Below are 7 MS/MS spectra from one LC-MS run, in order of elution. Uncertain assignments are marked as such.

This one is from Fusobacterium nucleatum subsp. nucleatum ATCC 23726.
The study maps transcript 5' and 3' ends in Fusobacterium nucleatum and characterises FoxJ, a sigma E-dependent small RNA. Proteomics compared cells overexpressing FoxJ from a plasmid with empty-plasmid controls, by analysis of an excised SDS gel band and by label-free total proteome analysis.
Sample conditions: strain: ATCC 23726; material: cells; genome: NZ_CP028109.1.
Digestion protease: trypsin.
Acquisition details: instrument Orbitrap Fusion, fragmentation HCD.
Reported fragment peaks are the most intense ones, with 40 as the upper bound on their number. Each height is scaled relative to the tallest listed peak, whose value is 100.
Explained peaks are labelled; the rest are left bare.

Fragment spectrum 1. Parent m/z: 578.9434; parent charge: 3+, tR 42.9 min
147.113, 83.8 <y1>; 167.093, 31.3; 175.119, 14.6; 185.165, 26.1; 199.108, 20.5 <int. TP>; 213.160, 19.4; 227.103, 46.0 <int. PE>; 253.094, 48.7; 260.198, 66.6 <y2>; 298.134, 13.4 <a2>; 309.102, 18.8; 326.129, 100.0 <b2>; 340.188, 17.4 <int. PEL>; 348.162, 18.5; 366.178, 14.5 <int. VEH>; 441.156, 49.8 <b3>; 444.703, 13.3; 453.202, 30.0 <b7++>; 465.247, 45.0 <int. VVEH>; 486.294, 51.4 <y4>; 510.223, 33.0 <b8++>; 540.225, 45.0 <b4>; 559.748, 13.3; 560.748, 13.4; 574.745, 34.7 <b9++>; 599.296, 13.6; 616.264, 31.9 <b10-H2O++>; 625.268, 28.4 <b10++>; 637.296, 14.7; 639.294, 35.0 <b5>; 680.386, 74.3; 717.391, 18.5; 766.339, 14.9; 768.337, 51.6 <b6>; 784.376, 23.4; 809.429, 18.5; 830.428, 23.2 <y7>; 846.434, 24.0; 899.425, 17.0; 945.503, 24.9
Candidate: MH[Carbamidomethyl]DVVEHNETPELK
Reliability: about even
Competing matches: [Carbamidomethyl]-MHDVVEHNETPELK - less likely

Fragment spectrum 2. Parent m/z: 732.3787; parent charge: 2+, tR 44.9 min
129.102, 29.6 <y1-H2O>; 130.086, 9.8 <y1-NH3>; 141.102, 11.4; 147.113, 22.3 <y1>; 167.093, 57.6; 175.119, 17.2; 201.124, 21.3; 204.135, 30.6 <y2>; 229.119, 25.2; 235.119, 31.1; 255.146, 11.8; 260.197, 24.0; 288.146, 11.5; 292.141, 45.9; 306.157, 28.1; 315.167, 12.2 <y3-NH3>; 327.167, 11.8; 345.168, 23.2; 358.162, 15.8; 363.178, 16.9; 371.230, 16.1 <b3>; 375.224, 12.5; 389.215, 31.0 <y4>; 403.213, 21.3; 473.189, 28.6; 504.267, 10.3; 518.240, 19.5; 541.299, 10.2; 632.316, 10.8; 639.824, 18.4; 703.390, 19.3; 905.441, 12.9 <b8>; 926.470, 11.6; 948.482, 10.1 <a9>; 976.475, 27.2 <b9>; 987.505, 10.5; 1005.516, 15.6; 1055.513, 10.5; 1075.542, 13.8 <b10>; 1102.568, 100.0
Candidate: KID[Methyl]EFGSNAVGQGK
Reliability: less likely
Competing matches: K[Methyl]IDEFGSNAVGQGK - less likely

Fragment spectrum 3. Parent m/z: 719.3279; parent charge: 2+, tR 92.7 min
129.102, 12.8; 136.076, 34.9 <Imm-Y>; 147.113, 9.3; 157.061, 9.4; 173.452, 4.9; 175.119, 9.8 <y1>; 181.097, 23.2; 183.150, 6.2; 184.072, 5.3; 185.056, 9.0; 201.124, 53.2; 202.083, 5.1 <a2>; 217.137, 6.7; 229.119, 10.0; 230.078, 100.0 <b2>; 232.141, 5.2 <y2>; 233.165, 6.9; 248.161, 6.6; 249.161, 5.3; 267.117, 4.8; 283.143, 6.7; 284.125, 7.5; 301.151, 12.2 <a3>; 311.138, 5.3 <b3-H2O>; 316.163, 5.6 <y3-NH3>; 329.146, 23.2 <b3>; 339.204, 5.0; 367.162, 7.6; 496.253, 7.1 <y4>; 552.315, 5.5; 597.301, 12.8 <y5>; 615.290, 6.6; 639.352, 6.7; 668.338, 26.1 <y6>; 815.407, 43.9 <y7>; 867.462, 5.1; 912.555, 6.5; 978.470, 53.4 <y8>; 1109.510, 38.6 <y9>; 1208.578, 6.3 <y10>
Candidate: NN[Deamidated]VMYFATYTGR
Reliability: about even
Competing matches: N[Deamidated]NVMYFATYTGR - about even

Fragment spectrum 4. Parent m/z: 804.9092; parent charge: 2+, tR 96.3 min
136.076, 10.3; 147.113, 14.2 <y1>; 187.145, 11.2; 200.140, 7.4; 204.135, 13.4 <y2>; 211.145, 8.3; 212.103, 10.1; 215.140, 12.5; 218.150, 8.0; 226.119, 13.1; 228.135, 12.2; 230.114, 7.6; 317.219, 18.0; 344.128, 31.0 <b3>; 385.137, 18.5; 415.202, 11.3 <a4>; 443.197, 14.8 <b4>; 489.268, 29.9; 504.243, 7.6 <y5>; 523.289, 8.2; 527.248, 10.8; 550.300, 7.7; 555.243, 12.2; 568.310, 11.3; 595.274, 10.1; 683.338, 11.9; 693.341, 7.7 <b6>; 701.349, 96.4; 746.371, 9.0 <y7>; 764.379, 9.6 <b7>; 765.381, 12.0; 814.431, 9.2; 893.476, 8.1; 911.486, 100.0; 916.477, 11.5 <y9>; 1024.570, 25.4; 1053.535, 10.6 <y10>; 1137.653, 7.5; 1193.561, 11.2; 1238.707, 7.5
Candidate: PMDVLHAVLEANDGK
Reliability: almost certain

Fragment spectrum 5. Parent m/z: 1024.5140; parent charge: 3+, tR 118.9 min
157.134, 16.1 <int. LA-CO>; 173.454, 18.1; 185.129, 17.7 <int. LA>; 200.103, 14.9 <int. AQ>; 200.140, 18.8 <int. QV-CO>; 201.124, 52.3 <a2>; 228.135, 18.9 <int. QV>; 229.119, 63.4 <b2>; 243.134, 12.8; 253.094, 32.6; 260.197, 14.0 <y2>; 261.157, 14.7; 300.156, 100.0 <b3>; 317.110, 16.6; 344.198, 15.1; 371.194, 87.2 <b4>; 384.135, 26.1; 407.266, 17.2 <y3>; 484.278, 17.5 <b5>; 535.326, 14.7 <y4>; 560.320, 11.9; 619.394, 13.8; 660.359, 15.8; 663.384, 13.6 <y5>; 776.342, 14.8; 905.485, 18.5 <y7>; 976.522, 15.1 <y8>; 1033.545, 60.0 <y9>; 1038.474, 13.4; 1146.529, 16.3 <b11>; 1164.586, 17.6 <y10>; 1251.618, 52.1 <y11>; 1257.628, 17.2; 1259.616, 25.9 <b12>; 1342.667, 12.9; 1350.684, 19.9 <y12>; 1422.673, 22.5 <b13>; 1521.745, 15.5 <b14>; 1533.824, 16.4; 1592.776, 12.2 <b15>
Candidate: DLAAIAM[Oxidation]SYGHIYVAQVSMGANQQQFIK with an M+1 precursor
Reliability: almost certain

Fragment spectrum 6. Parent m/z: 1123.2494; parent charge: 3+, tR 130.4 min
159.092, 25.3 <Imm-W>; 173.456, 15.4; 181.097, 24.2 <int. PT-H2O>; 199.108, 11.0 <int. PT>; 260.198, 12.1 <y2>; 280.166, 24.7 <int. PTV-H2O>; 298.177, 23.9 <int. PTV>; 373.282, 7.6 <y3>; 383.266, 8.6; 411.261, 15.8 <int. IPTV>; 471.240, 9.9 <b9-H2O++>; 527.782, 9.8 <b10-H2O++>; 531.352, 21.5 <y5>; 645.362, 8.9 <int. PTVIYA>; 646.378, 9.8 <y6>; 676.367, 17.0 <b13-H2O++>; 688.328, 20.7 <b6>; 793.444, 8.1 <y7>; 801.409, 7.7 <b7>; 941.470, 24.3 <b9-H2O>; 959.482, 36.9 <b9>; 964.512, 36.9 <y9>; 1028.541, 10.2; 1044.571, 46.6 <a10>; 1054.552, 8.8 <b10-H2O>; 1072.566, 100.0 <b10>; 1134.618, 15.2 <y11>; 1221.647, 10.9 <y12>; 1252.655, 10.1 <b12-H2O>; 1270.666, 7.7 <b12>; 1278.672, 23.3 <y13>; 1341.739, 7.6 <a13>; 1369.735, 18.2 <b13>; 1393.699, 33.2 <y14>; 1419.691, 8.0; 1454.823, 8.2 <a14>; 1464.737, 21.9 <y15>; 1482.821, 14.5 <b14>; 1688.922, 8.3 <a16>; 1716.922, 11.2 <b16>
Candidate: TVRDTDLGTIPTVIYAWAN[Deamidated]GSGIGNFDSALLK with an M+1 precursor
Reliability: highly likely

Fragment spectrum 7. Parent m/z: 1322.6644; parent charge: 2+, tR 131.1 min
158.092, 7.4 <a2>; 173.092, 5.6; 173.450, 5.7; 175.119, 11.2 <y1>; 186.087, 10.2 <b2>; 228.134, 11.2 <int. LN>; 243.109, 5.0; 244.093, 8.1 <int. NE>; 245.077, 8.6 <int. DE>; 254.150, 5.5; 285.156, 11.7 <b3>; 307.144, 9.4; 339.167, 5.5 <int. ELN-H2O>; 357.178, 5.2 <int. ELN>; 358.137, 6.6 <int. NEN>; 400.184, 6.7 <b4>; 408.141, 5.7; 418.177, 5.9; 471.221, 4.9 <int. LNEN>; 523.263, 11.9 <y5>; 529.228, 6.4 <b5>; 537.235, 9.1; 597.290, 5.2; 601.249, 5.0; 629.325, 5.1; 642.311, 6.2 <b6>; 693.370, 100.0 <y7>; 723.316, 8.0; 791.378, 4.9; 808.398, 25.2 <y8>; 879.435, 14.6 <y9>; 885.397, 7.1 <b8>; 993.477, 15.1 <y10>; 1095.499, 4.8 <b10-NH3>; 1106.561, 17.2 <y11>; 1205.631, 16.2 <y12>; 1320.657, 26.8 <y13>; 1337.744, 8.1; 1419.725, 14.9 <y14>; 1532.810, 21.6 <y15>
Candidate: NAVDELNENILVDVLNAN[Deamidated]GIGGYAR
Reliability: almost certain